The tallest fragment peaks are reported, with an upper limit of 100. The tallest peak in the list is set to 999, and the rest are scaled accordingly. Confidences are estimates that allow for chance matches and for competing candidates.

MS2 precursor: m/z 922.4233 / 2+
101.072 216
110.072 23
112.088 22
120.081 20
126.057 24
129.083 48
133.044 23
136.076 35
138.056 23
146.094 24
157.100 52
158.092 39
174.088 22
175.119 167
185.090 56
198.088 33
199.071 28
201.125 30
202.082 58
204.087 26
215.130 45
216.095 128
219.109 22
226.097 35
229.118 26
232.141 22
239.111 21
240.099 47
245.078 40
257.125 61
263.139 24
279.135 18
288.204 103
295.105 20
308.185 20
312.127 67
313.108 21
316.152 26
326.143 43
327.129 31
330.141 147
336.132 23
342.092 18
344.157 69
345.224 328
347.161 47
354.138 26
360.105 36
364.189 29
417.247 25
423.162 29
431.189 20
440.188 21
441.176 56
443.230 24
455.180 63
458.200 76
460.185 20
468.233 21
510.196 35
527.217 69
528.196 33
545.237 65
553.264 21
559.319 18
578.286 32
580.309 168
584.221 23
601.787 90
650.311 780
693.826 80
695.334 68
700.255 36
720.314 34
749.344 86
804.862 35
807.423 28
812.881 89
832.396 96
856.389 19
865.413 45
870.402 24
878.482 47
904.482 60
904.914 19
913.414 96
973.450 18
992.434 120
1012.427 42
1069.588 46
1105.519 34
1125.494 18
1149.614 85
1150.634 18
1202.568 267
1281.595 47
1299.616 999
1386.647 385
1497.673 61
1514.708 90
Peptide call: NSQQSPPLC[+57.0215]HDYELR
Estimated confidence: almost certain
Monoisotopic mass: 1842.8319 Da
Mass error: +0.1 ppm
Share of listed intensity explained: 69%
Protein match: Mucin-5B (MUC5B, Q9HC84)
Position in protein: 1409-1423
Organism: Homo sapiens
Observed mass: 1842.832 Da
Order taken from the database: N1-S2
Explained peaks: 175.119 -> y1+; 288.204 -> y2+; 417.247 -> y3+; 580.309 -> y4+; 695.334 -> y5+; 832.396 -> y6+; 992.434 -> y7+; 1105.519 -> y8+; 553.264 -> y8++; 1202.568 -> y9+; 601.787 -> y9++; 1299.616 -> y10+; 650.311 -> y10++; 1386.647 -> y11+; 693.826 -> y11++; 1514.708 -> y12+; 202.082 -> b2+; 330.141 -> b3+; 458.200 -> b4+; 545.237 -> b5+; 158.092 -> y1-NH3+; 1281.595 -> y10-H2O+; 1497.673 -> y12-NH3+; 749.344 -> y12-NH3++; 812.881 -> y13-H2O++; 856.389 -> y14-H2O++; 312.127 -> b3-H2O+; 440.188 -> b4-H2O+; 441.176 -> b4-NH3+; 527.217 -> b5-H2O+; 174.088 -> a2+; 913.414 -> p-H2O++; 257.125 -> int(QQ); 344.157 -> int(SQQ); 431.189 -> int(SQQS); 720.314 -> int(PPLC[+57.0215]HD); 101.072 -> imm(Q); 110.072 -> imm(H); 112.088 -> imm(R-NH3); 133.044 -> imm(C(cam)); 136.076 -> imm(Y)

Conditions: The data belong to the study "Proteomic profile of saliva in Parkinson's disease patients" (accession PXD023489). Sample from Homo sapiens. The sample: material: saliva. Digestion enzyme: trypsin. These spectra were measured on Q Exactive.